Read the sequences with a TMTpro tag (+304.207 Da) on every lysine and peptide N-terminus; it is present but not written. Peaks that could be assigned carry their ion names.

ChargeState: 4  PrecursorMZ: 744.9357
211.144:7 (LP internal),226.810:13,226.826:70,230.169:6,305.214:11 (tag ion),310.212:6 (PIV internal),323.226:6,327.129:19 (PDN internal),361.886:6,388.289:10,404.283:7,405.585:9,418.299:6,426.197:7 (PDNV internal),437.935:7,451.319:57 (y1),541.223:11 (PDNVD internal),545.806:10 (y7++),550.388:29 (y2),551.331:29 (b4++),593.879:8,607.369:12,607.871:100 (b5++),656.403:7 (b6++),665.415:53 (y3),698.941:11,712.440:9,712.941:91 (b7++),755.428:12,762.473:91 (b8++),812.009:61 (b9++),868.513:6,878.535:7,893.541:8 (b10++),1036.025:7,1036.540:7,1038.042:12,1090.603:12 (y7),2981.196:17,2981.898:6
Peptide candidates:
#1 YNSKLPIVVYTPDNVDVK (99%)
PTMs: only the fixed ones | Formula: C119[13C]21H225N25[15N]6O38 | Backbone bonds with an ion: 11 of 17 | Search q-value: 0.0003 | Observed mass: 2975.714 Da | Stretches of unproven order: Y1-K4, P12-V15

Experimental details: Protein cleavage by trypsin. MS instrument: Orbitrap Fusion Lumos.